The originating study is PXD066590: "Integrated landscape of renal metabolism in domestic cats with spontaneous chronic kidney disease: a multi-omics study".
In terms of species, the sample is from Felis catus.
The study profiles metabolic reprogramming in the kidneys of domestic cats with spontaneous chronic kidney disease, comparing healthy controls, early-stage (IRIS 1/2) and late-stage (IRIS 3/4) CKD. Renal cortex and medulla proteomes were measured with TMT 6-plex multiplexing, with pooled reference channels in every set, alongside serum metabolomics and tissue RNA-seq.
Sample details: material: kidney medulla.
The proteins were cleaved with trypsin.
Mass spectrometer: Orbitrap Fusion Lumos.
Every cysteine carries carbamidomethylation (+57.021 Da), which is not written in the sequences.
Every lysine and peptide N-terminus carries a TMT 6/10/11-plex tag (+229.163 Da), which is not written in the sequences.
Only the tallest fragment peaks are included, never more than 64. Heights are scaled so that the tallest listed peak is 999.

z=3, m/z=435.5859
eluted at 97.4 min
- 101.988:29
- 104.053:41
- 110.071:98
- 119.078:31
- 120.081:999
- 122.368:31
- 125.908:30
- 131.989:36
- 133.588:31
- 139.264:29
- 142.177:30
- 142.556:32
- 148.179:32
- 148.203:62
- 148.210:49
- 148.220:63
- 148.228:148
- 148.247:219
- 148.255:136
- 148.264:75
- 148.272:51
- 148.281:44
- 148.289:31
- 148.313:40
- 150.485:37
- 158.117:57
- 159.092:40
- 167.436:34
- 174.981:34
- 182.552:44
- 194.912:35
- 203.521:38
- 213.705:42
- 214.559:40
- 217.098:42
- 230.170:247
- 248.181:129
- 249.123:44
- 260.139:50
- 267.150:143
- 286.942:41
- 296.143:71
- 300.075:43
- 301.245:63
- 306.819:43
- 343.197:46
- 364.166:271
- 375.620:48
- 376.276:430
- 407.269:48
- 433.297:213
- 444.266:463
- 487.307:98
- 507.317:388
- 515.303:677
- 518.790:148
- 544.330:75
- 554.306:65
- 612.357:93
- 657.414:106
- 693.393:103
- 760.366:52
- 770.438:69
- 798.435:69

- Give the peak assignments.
  104.053 imm. M
159.092 imm. W
230.170 intact tag
301.245 a_1
376.276 y_1
444.266 b_2
487.307 a_3
507.317 y_2
515.303 b_3
612.357 b_4
693.393 y_3
770.438 a_5
798.435 b_5

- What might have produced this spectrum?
  1. VDAPWMK: 0.98

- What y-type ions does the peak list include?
  y1, y2 and y3.

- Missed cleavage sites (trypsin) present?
  No missed sites.